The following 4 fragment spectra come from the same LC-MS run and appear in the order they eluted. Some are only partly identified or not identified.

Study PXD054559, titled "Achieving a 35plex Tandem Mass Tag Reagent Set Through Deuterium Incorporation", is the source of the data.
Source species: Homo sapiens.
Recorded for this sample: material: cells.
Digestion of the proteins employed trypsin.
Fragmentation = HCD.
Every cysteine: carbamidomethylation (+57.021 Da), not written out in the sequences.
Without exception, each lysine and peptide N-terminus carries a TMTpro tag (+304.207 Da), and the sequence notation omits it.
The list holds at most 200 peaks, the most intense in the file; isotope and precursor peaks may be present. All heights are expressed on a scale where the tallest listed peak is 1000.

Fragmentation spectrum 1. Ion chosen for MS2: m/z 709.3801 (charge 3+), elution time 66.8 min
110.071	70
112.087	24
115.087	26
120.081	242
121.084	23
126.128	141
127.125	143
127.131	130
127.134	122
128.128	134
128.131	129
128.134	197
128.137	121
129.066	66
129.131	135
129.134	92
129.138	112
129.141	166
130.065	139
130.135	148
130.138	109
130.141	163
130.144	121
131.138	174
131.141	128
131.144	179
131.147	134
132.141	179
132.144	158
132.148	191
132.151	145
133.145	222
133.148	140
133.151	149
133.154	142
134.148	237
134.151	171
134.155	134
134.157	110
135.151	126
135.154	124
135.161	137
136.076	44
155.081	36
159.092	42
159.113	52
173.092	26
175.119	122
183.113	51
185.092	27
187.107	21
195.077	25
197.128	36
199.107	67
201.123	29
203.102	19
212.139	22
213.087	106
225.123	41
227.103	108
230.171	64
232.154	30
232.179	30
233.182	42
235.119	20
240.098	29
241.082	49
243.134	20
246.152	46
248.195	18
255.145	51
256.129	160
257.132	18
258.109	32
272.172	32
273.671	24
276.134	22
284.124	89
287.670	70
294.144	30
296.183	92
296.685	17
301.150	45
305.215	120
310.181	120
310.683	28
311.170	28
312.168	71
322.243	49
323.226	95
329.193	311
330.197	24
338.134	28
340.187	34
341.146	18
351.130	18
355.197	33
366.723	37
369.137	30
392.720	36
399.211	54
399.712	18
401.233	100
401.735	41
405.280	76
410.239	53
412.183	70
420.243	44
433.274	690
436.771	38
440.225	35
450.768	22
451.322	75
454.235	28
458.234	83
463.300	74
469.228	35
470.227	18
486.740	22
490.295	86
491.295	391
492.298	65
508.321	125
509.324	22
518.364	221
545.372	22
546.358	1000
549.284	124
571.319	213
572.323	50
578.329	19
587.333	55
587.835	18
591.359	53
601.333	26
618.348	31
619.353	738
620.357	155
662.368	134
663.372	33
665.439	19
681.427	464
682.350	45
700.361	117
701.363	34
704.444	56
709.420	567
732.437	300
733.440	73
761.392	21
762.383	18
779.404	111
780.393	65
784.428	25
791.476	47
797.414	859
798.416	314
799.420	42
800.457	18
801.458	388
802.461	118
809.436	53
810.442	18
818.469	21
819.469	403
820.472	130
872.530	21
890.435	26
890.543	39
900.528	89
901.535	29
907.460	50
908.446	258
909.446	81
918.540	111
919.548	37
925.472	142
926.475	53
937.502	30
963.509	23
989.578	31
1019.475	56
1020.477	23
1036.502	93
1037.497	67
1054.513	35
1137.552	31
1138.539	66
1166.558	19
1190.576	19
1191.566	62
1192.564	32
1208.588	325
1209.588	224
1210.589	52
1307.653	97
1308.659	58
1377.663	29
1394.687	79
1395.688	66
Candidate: WQLSVAT[Dehydrated]EQPELEGPR - low, 60%; or WQLSVATE[Dehydrated]QPELEGPR - very low, 25%
Positional isomers that this scan does not fully resolve.
Peak annotations, taking the likeliest candidate:
mz,ion
175.119,y1
272.172,y2
329.193,y3
458.234,y4
571.319,y5
700.361,y6
797.414,y7
399.211,y7++
925.472,y8
1054.513,y9
1137.552,y10
1208.588,y11
1307.653,y12
1394.687,y13
491.295,b1
619.353,b2
732.437,b3
819.469,b4
918.540,b5
989.578,b6
255.145,y2-NH3
312.168,y3-NH3
440.225,y4-H2O
682.350,y6-H2O
779.404,y7-H2O
780.393,y7-NH3
907.460,y8-H2O
908.446,y8-NH3
454.235,y8-H2O++
1036.502,y9-H2O
1190.576,y11-H2O
1191.566,y11-NH3
1377.663,y13-NH3
801.458,b4-H2O
900.528,b5-H2O
463.300,a1
591.359,a2
704.444,a3
791.476,a4
890.543,a5
155.081,internal AT[Dehydrated]
159.113,internal SV-CO
183.113,internal LS-H2O
185.092,internal T[Dehydrated]E-CO
187.107,internal SV
195.077,internal T[Dehydrated]E-H2O
199.107,internal PE-CO
201.123,internal LS
213.087,internal T[Dehydrated]E
225.123,internal EL-H2O
227.103,internal PE
240.098,internal EQ-H2O
243.134,internal EL
258.109,internal EQ
284.124,internal AT[Dehydrated]E
340.187,internal PEL
341.146,internal T[Dehydrated]EQ
412.183,internal AT[Dehydrated]EQ
469.228,internal PELE
112.087,imm. R-NH3
159.092,imm. W
305.215,tag ion
126.128,reporter ion
127.125,reporter ion
127.131,reporter ion
127.134,reporter ion
128.128,reporter ion
128.131,reporter ion
128.134,reporter ion
128.137,reporter ion
129.131,reporter ion
129.134,reporter ion
129.138,reporter ion
129.141,reporter ion
130.135,reporter ion
130.138,reporter ion
130.141,reporter ion
130.144,reporter ion
131.138,reporter ion
131.141,reporter ion
131.144,reporter ion
131.147,reporter ion
132.141,reporter ion
132.144,reporter ion
132.148,reporter ion
132.151,reporter ion
133.145,reporter ion
133.148,reporter ion
133.151,reporter ion
133.154,reporter ion
134.148,reporter ion
134.151,reporter ion
134.155,reporter ion
134.157,reporter ion
135.151,reporter ion
135.154,reporter ion
135.161,reporter ion
330.197,y3 isotope
399.712,y7++ isotope
492.298,b1 isotope
572.323,y5 isotope
620.357,b2 isotope
701.363,y6 isotope
733.440,b3 isotope
798.416,y7 isotope
799.420,y7 2nd isotope
802.461,b4-H2O isotope
820.472,b4 isotope
901.535,b5-H2O isotope
909.446,y8-NH3 isotope
919.548,b5 isotope
926.475,y8 isotope
1037.497,y9-H2O isotope
1192.564,y11-NH3 isotope
1209.588,y11 isotope
1210.589,y11 2nd isotope
1308.659,y12 isotope
1395.688,y13 isotope

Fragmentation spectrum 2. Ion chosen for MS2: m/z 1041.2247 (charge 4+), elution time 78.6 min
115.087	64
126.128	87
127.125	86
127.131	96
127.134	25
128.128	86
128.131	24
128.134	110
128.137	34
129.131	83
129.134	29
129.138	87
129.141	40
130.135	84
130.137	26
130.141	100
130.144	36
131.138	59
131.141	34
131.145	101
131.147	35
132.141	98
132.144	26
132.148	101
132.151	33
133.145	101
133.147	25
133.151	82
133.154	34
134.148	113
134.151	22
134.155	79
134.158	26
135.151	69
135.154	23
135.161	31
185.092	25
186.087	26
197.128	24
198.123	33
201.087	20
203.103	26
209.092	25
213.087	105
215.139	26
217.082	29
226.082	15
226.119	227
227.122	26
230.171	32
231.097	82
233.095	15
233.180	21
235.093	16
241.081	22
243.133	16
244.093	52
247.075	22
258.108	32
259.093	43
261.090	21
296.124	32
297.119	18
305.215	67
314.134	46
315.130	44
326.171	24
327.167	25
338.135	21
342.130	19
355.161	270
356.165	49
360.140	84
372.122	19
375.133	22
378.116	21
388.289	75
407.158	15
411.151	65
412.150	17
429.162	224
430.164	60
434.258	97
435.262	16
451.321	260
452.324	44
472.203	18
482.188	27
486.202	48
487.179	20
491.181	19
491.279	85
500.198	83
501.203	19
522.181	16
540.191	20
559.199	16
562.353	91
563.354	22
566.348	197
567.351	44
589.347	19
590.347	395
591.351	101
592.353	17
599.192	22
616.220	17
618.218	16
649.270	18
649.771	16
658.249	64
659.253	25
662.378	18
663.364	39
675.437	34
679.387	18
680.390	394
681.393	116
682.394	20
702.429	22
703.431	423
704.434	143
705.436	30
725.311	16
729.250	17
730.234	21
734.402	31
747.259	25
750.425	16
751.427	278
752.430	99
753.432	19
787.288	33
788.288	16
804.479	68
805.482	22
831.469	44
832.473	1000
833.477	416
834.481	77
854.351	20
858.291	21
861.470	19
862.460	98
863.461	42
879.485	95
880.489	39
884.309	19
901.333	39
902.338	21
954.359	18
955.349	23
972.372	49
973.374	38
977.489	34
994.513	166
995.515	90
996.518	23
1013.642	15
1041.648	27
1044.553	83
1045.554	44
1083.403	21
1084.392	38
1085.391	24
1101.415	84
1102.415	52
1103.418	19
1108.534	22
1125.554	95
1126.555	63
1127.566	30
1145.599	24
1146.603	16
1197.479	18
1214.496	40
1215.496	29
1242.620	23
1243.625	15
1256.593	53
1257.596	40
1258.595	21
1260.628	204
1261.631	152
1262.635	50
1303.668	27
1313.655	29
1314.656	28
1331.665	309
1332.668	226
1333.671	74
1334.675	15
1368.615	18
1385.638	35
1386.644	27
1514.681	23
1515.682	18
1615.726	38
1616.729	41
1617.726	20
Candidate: EGVIEPDTDAPQEMGDENAEITEEMMDQANDK isolated at M+2 - low, 50%; or EGVIEPDTDAPQEMGDEN[Deamidated]AEITEEMMDQANDK isolated at M+1 - low, 40%; or EGVIEPDTDAPQ[Deamidated]EMGDENAEITEEMMDQANDK isolated at M+1 - very low, 10%
Deamidation and a 13C precursor both add about 1 Da.
Peak annotations, taking the likeliest candidate:
mz,ion
451.321,y1
566.348,y2
680.390,y3
751.427,y4
879.485,y5
994.513,y6
1125.554,y7
1256.593,y8
1385.638,y9
1514.681,y10
1615.726,y11
434.258,b1
491.279,b2
590.347,b3
703.431,b4
832.473,b5
1044.553,b7
1145.599,b8
1260.628,b9
1331.665,b10
662.378,y3-H2O
663.364,y3-NH3
734.402,y4-NH3
861.470,y5-H2O
862.460,y5-NH3
977.489,y6-NH3
1108.534,y7-NH3
1368.615,y9-NH3
1242.620,b9-H2O
1313.655,b10-H2O
562.353,a3
675.437,a4
804.479,a5
1303.668,a10
185.092,internal PD-CO
186.087,internal NA
197.128,internal IT-H2O
198.123,internal PQ-CO
201.087,internal AE
203.103,internal TE-CO
213.087,internal PD
215.139,internal IT
217.082,internal DT
226.082,internal EN-H2O
226.119,internal PQ
231.097,internal TE
233.095,internal EM-CO
241.081,internal EE-H2O
243.133,internal IE
244.093,internal EN
247.075,internal MD
258.108,internal QE
259.093,internal EE
261.090,internal EM
296.124,internal PDT-H2O
297.119,internal ENA-H2O
314.134,internal PDT
315.130,internal ENA
342.130,internal EPD
355.161,internal PQE
360.140,internal TEE
375.133,internal MDQ
378.116,internal MMD
429.162,internal PDTD
486.202,internal PQEM
491.181,internal TEEM
500.198,internal PDTDA
658.249,internal PQEMGD
305.215,tag ion
126.128,reporter ion
127.125,reporter ion
127.131,reporter ion
127.134,reporter ion
128.128,reporter ion
128.131,reporter ion
128.134,reporter ion
128.137,reporter ion
129.131,reporter ion
129.134,reporter ion
129.138,reporter ion
129.141,reporter ion
130.135,reporter ion
130.137,reporter ion
130.141,reporter ion
130.144,reporter ion
131.138,reporter ion
131.141,reporter ion
131.145,reporter ion
131.147,reporter ion
132.141,reporter ion
132.144,reporter ion
132.148,reporter ion
132.151,reporter ion
133.145,reporter ion
133.147,reporter ion
133.151,reporter ion
133.154,reporter ion
134.148,reporter ion
134.151,reporter ion
134.155,reporter ion
134.158,reporter ion
135.151,reporter ion
135.154,reporter ion
135.161,reporter ion
227.122,internal PQ isotope
356.165,internal PQE isotope
430.164,internal PDTD isotope
435.262,b1 isotope
452.324,y1 isotope
501.203,internal PDTDA isotope
563.354,a3 isotope
567.351,y2 isotope
591.351,b3 isotope
592.353,b3 2nd isotope
659.253,internal PQEMGD isotope
681.393,y3 isotope
682.394,y3 2nd isotope
704.434,b4 isotope
705.436,b4 2nd isotope
752.430,y4 isotope
753.432,y4 2nd isotope
805.482,a5 isotope
833.477,b5 isotope
834.481,b5 2nd isotope
863.461,y5-NH3 isotope
880.489,y5 isotope
995.515,y6 isotope
996.518,y6 2nd isotope
1045.554,b7 isotope
1126.555,y7 isotope
1127.566,y7 2nd isotope
1146.603,b8 isotope
1243.625,b9-H2O isotope
1257.596,y8 isotope
1258.595,y8 2nd isotope
1261.631,b9 isotope
1262.635,b9 2nd isotope
1314.656,b10-H2O isotope
1332.668,b10 isotope
1333.671,b10 2nd isotope
1334.675,b10 3rd isotope
1386.644,y9 isotope
1515.682,y10 isotope
1616.729,y11 isotope
1617.726,y11 2nd isotope

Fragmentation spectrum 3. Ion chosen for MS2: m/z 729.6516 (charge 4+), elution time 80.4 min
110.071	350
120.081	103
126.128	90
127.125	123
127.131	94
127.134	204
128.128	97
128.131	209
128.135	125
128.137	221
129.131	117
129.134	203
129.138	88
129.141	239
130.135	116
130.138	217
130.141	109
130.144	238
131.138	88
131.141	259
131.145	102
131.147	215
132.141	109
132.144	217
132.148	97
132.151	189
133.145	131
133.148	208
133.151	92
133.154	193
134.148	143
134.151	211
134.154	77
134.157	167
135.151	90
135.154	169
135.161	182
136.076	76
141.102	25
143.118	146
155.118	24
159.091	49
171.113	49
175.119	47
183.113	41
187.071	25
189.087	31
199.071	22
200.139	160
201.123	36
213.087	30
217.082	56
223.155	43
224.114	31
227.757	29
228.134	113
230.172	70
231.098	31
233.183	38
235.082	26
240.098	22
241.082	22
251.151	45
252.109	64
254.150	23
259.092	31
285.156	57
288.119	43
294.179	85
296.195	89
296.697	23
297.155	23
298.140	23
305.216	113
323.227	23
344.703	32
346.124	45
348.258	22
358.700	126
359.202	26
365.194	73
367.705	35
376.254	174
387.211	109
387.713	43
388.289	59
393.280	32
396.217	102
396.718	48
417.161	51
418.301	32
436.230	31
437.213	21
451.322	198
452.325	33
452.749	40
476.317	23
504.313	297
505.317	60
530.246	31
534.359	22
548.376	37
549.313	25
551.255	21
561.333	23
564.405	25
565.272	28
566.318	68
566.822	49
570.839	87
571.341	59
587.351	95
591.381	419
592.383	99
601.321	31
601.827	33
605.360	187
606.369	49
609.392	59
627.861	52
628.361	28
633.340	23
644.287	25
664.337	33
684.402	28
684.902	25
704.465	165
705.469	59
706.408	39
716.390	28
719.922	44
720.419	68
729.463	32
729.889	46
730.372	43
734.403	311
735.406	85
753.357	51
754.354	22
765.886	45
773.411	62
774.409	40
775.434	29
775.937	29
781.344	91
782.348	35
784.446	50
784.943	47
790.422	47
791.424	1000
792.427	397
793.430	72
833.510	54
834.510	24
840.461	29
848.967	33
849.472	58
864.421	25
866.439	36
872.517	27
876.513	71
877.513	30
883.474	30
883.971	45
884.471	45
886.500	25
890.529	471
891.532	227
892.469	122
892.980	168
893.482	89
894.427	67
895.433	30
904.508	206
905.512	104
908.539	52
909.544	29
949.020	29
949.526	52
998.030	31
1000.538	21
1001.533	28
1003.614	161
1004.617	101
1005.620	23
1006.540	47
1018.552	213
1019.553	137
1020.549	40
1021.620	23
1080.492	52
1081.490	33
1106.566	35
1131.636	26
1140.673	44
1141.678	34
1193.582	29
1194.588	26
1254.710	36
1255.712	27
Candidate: AQTEGINISEEALN[Ammonia-loss]HLGEIGTK - very low, 30%
Peak annotations:
mz,ion
451.322,y1
609.392,y3
908.539,y6
1021.620,y7
720.419,y11++
892.980,y14++
949.526,y15++
633.340,y15+++
1006.540,y16++
376.254,b1
504.313,b2
605.360,b3
734.403,b4
791.424,b5
904.508,b6
1018.552,b7
1131.636,b8
534.359,y2-H2O
591.381,y3-H2O
296.195,y3-H2O++
704.465,y4-H2O
833.510,y5-H2O
890.529,y6-H2O
1003.614,y7-H2O
1140.673,y8-H2O
570.839,y8-H2O++
840.461,y13-H2O++
883.971,y14-H2O++
998.030,y16-NH3++
587.351,b3-H2O
716.390,b4-H2O
773.411,b5-H2O
886.500,b6-H2O
1000.538,b7-H2O
1001.533,b7-NH3
348.258,a1
476.317,a2
706.408,a4
876.513,a6
143.118,internal GI-CO
171.113,internal GI
183.113,internal IS-H2O
187.071,internal EG
189.087,internal SE-CO
199.071,internal SE-H2O
200.139,internal IN-CO
201.123,internal IS
213.087,internal TE-H2O
217.082,internal SE
223.155,internal HL-CO
228.134,internal IN
231.098,internal TE
235.082,internal N[Ammonia-loss]H
241.082,internal EE-H2O
251.151,internal HL
259.092,internal EE
285.156,internal GIN
288.119,internal TEG
346.124,internal SEE
417.161,internal SEEA
437.213,internal HLGE
110.071,imm. H
305.216,tag ion
126.128,reporter ion
127.125,reporter ion
127.131,reporter ion
127.134,reporter ion
128.128,reporter ion
128.131,reporter ion
128.135,reporter ion
128.137,reporter ion
129.131,reporter ion
129.134,reporter ion
129.138,reporter ion
129.141,reporter ion
130.135,reporter ion
130.138,reporter ion
130.141,reporter ion
130.144,reporter ion
131.138,reporter ion
131.141,reporter ion
131.145,reporter ion
131.147,reporter ion
132.141,reporter ion
132.144,reporter ion
132.148,reporter ion
132.151,reporter ion
133.145,reporter ion
133.148,reporter ion
133.151,reporter ion
133.154,reporter ion
134.148,reporter ion
134.151,reporter ion
134.154,reporter ion
134.157,reporter ion
135.151,reporter ion
135.154,reporter ion
135.161,reporter ion
296.697,y3-H2O++ isotope
452.325,y1 isotope
505.317,b2 isotope
571.341,y8-H2O++ isotope
592.383,y3-H2O isotope
606.369,b3 isotope
705.469,y4-H2O isotope
735.406,b4 isotope
774.409,b5-H2O isotope
792.427,b5 isotope
793.430,b5 2nd isotope
834.510,y5-H2O isotope
877.513,a6 isotope
884.471,y14-H2O++ isotope
891.532,y6-H2O isotope
893.482,y14++ isotope
905.512,b6 isotope
909.544,y6 isotope
1004.617,y7-H2O isotope
1005.620,y7-H2O 2nd isotope
1019.553,b7 isotope
1020.549,b7 2nd isotope
1141.678,y8-H2O isotope

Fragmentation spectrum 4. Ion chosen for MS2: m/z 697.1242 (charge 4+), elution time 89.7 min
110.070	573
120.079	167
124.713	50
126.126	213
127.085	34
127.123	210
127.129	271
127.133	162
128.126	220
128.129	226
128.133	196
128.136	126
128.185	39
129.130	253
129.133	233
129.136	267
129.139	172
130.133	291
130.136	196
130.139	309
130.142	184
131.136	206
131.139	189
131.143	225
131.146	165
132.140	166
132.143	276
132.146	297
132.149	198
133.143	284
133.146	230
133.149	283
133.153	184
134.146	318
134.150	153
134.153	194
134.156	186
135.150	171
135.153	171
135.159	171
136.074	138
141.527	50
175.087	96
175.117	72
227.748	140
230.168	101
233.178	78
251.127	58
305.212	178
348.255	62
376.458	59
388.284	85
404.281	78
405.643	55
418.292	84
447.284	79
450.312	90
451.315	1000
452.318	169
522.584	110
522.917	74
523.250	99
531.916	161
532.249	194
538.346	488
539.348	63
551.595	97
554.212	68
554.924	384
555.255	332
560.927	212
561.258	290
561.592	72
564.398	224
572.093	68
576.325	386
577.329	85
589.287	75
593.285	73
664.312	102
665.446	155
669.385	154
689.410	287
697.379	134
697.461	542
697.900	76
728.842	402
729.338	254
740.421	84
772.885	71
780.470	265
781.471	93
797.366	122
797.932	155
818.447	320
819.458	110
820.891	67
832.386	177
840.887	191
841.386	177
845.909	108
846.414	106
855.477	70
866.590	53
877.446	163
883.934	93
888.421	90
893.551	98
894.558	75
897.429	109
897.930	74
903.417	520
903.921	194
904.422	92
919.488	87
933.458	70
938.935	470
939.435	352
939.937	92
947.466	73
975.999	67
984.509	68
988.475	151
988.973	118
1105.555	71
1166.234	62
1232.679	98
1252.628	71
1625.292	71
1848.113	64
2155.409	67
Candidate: AAELEMELNEHSLVIDTLK and a sodium ion in place of a proton (+21.982 Da), position not fixed by the fragments - high, 90%
Peak annotations:
mz,ion
451.315,y1
564.398,y2
665.446,y3
780.470,y4
893.551,y5
797.932,y11++
984.509,y14++
447.284,b2
576.325,b3
689.410,b4
818.447,b5
797.366,b11++
840.887,b12++
897.429,b13++
975.999,y14-NH3++
888.421,b13-H2O++
348.255,a1
110.070,imm. H
305.212,tag ion
126.126,reporter ion
127.123,reporter ion
127.129,reporter ion
127.133,reporter ion
128.126,reporter ion
128.129,reporter ion
128.133,reporter ion
128.136,reporter ion
129.130,reporter ion
129.133,reporter ion
129.136,reporter ion
129.139,reporter ion
130.133,reporter ion
130.136,reporter ion
130.139,reporter ion
130.142,reporter ion
131.136,reporter ion
131.139,reporter ion
131.143,reporter ion
131.146,reporter ion
132.140,reporter ion
132.143,reporter ion
132.146,reporter ion
132.149,reporter ion
133.143,reporter ion
133.146,reporter ion
133.149,reporter ion
133.153,reporter ion
134.146,reporter ion
134.150,reporter ion
134.153,reporter ion
134.156,reporter ion
135.150,reporter ion
135.153,reporter ion
135.159,reporter ion
452.318,y1 isotope
577.329,b3 isotope
781.471,y4 isotope
841.386,b12++ isotope
894.558,y5 isotope
897.930,b13++ isotope